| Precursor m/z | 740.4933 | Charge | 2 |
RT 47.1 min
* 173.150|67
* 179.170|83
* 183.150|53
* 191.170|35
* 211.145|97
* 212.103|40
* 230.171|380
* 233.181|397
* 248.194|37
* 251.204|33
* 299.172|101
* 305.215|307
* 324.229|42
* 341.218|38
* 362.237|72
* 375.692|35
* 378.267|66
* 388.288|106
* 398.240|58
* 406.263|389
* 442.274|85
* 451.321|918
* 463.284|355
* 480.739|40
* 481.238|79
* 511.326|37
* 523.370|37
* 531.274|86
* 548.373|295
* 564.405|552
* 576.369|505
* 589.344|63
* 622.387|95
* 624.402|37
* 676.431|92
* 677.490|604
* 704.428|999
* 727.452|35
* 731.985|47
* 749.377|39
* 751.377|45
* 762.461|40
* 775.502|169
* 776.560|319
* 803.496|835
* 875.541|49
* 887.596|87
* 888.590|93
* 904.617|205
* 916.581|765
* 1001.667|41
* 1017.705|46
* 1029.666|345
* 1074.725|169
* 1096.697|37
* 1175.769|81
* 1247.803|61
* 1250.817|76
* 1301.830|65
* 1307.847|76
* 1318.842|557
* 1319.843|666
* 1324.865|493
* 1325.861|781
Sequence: [TMTpro]-TGIQVLLK[TMTpro] - 99%
Calculated monoisotopic mass: 1478.9681 Da
Mass error: +2.6 ppm
Explained intensity: 62%
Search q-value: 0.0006
Organism: Homo sapiens
Order not fixed by the main ion series: none
Marked peaks:
  299.17 int GIQ
  305.22 cleaved tag
  341.22 int IQV
  378.27 a1
  398.24 int GIQV
  406.26 b1
  451.32 y1
  463.28 b2
  548.37 a3
  564.41 y2
  576.37 b3
  676.43 a4
  677.49 y3
  704.43 b4
  731.99 precursor-NH3++
  775.50 a5
  776.56 y4
  803.50 b5
  887.60 y5-NH3
  888.59 a6
  904.62 y5
  916.58 b6
  1001.67 a7
  1017.71 y6
  1029.67 b7
  1074.73 y7

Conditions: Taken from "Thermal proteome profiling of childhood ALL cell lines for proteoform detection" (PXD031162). Source organism: Homo sapiens. Conditions of this sample: material: cells; health: childhood B cell precursor acute lymphoblastic leukemia; extract: soluble protein after heat treatment; fraction: 56. Cleavage enzyme: trypsin. Mass spectrometer: Q Exactive HF. Fragmentation method: HCD.